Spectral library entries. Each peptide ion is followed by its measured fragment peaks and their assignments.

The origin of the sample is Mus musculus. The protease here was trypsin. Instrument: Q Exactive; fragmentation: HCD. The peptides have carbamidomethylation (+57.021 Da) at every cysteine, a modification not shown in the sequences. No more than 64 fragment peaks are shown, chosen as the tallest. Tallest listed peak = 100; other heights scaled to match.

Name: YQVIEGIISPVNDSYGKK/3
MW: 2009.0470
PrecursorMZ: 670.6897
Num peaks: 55
147.112 14 y1
169.133 12
170.282 7
173.128 9
175.119 19
179.447 8
180.283 7
181.097 27
183.112 12
183.291 8
185.092 7
185.164 23
187.143 9
197.127 9
198.978 8
200.139 9
201.123 18
206.291 22
206.305 100
206.316 23
206.325 31
206.333 24
206.342 16
207.112 10
210.025 8
228.134 9
243.133 9
244.164 9
257.091 16
266.962 8
275.103 19 b2-NH3
292.129 51 b2
300.155 25 internal-IEG
302.870 16
302.888 9
314.273 7
359.191 8
385.244 10
391.196 18 b3
399.223 11 internal-VIEG
413.241 10 internal-IEGI
413.820 9
501.125 7
502.064 8
547.777 11 y10²⁺
582.323 19 y5
811.396 17 y7
910.459 9 y8
948.363 8
1007.512 42 y9
1054.862 8
1094.543 32 y10
1146.658 8
1207.629 17 y11
2036.812 10
Assignment confidence: 99%

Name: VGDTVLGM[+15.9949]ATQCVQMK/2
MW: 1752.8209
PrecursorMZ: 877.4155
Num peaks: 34
129.102 9 a2
147.111 7 y1
148.109 5
157.097 4 b2
164.699 5
173.127 6
183.112 6
201.122 8
204.940 100
240.097 5
256.091 6
270.607 6
302.882 17
327.166 6
355.159 19 b4-H2O
373.171 14 b4
386.347 5
388.203 4
406.209 5 y3
418.054 5
426.340 5
444.243 8
480.231 6
547.399 5
633.169 5
709.121 5
894.410 5 y7
965.446 9 y8
1105.509 18 y10-CH4SO
1169.506 14 y10
1218.587 7 y11-CH4SO
1265.632 10
1282.584 7 y11
1317.643 5
Assignment confidence: 99%

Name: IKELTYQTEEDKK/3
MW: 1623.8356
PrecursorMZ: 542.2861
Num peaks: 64
119.049 4
129.102 100 y1-H2O
130.086 10 y1-NH3
136.075 46 imm(Y)
147.113 13 y1
155.081 4
175.119 7
201.123 4
203.102 4
209.092 4
209.103 4
213.087 4
215.138 13
226.118 6
231.097 5
237.123 8
240.134 7
242.186 6 b2
243.133 5
244.128 5
257.197 4 y2-H2O
258.144 4
265.118 4
275.208 22 y2
286.140 4
302.874 13
322.187 11
326.170 4
371.228 7 b3
383.230 4
390.234 7 y3
399.223 4
411.710 3
430.210 3 y7-H2O²⁺
442.737 12
450.719 22
461.238 3
484.312 3 b4
486.235 4
487.263 13
498.920 3
501.268 4 y4-H2O
507.244 3 internal-ELTY
510.757 6
519.276 7 y4
567.350 4 b5-H2O
571.271 4 y9²⁺
585.213 3
585.358 4 b5
586.361 4
616.307 8
630.310 5 y5-H2O
648.318 7 y5
687.855 5
731.356 5 y6-H2O
748.424 4 b6
749.366 26 y6
756.382 4 y12²⁺
763.372 23
860.399 10 y7-NH3
877.424 7 y7
1040.488 6 y8
1141.535 5 y9
1387.999 3
Assignment confidence: 99%

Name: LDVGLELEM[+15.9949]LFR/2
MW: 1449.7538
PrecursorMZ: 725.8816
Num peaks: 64
101.071 10
115.086 10
119.049 17
120.081 63 imm(F)
129.102 16
133.086 15
136.075 19
143.117 19
156.138 80
157.097 13
171.112 33
173.128 10
175.118 50 y1
183.112 32
187.107 16
197.128 12
201.123 73 a2
219.101 16
229.118 99 b2
243.133 15
272.124 32 internal-DVG
282.143 10 internal-GLE-H2O
286.138 9
300.155 26 internal-GLE
302.866 18
302.888 27
310.175 9 b3-H2O
322.186 30 y2
331.130 18
341.218 14
357.212 10 a4
375.233 21
385.206 32 b4
387.193 9
395.101 12
399.223 13 internal-VGLE
411.504 9
435.271 10 y3
451.163 24
488.321 12
498.292 11 b5
514.251 12
518.307 23 y4-CH4SO
582.307 25 y4
616.375 12
647.351 43 y5-CH4SO
687.336 17
711.348 45 y5
722.228 11
722.654 11
760.435 68 y6-CH4SO
800.425 9
824.432 58 y6
871.468 12
889.477 100 y7-CH4SO
935.464 12 y7-H2O
953.478 75 y7
1002.560 34 y8-CH4SO
1059.582 97 y9-CH4SO
1066.559 15 y8
1123.577 70 y9
1158.649 19 y10-CH4SO
1222.651 11 y10
1273.677 17 y11-CH4SO
Assignment confidence: 99%